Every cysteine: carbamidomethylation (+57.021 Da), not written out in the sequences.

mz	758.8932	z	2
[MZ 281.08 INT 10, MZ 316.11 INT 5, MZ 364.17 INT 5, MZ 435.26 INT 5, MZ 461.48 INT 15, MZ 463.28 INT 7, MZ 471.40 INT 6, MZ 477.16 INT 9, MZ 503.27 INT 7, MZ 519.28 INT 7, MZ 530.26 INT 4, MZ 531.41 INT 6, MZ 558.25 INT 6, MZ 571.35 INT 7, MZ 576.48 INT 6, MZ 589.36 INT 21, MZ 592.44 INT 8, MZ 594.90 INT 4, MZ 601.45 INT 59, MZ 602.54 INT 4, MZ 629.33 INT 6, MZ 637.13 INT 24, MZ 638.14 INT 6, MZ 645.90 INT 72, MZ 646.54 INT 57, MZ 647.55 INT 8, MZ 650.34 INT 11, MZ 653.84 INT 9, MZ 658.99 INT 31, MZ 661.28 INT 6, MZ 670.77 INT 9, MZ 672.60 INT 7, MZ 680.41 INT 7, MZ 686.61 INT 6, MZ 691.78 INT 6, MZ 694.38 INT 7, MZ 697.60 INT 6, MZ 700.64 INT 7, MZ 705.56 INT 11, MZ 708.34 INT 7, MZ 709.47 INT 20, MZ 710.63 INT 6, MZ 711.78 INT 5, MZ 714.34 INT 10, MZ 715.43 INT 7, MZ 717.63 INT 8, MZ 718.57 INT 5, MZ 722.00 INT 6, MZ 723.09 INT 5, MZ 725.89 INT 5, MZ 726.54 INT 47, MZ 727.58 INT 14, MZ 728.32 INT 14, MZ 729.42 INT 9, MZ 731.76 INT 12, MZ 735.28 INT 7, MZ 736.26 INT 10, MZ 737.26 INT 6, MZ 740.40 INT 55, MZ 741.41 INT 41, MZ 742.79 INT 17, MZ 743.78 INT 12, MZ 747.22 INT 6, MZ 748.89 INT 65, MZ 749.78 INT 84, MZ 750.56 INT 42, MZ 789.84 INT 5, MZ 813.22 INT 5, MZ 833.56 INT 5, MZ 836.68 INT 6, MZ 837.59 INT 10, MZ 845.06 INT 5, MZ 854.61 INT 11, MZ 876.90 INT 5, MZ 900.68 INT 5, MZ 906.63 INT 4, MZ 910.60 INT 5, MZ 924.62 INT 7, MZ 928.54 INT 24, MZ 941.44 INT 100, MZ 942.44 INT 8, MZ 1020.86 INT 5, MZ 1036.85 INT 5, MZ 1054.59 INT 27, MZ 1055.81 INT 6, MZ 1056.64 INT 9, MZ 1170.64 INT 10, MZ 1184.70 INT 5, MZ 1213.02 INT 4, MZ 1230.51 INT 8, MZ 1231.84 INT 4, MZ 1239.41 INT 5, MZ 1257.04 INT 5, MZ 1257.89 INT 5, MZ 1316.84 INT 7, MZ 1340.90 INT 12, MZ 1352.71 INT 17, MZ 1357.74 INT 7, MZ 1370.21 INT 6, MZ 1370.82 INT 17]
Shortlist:
  VTDFLSQHQNSIK: 99%
Modifications: none
Formula: C66H105N19O22
Monoisotopic mass: 1515.7682 Da
Share of listed intensity explained: 42%
Bond coverage: 10 of 12
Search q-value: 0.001
Source protein: Ribosome assembly protein 1 (RIA1, P53893)
Residues: 796-808
Organism: Saccharomyces cerevisiae
Stretches of unproven order: V1-T2, S11-I12
Assigned peaks:
316.11	b3+
435.26	a4+
461.48	y4+
463.28	b4+
558.25	b5-H2O+
571.35	y5-H2O+
576.48	b5+
589.36	y5+
592.44	y10-H2O++
601.45	y10++
658.99	y11++
709.47	y12++ or y6-NH3+
726.54	y6+
727.58	y6+ 13C
749.78	precursor-H2O++
837.59	y7-NH3+
854.61	y7+
910.60	b8-H2O+
924.62	y8-NH3+
928.54	b8+
941.44	y8+
942.44	y8+ 13C
1054.59	y9+
1056.64	b9+
1170.64	b10+
1184.70	y10-NH3+
1316.84	y11+
1352.71	b12-H2O+
1370.82	b12+

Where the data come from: Organism of origin: Saccharomyces cerevisiae. Sample conditions: run type: fraction series; material: daughter cells; time: one synchronized cell cycle from virgin G1 cells; fraction: 15. Digestion: trypsin. Data were collected on LTQ Orbitrap. Expect fragment mass errors of up to 0.5 m/z.